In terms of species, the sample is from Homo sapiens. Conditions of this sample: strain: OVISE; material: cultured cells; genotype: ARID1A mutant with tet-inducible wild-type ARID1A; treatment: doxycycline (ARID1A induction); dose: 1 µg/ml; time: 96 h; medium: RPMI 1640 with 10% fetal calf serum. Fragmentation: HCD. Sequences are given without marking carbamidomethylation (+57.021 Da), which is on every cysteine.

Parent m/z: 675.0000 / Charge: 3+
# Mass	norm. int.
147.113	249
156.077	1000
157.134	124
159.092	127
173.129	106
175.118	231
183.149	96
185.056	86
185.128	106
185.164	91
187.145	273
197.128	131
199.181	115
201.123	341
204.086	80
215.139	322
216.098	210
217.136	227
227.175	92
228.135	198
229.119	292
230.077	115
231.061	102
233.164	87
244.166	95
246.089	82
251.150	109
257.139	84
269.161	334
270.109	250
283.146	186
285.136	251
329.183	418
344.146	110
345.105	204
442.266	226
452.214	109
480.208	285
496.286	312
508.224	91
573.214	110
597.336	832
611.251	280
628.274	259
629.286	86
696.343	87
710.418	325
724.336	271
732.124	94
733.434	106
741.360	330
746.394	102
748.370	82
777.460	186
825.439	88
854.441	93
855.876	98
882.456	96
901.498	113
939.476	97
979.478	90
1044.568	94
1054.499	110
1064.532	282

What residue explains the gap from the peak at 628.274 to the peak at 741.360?
Gap of 113.086 observed, consistent with residue mass 113.084 for leucine or isoleucine (L/I).

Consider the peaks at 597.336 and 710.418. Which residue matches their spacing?
The difference is 113.082, which corresponds to leucine or isoleucine (L/I), residue mass 113.084.

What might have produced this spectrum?
DGPLNMILDDGGDLTNLIH (prob. 0.99)

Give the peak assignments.
156.077  y1
187.145  internal LT-CO
197.128  internal LT-H2O
199.181  internal IL-CO
201.123  internal LD-CO
215.139  internal LT
216.098  internal TN
227.175  internal IL
228.135  internal LN
229.119  internal LD
230.077  internal DGG
231.061  internal DD
246.089  internal NM
251.150  y2-H2O
269.161  y2
270.109  b3
329.183  internal LTN
344.146  internal LDD
345.105  internal DDGG
442.266  internal LTNL
480.208  b5-NH3
496.286  y4
597.336  y5
611.251  b6-NH3
628.274  b6
710.418  y6
724.336  b7-NH3
741.360  b7
825.439  y7
854.441  b8
882.456  y8
939.476  y9
1054.499  y10

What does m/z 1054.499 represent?
The ion at m/z 1054.499 is y10, corresponding to the last 10 residues (DGGDLTNLIH), charge 1+.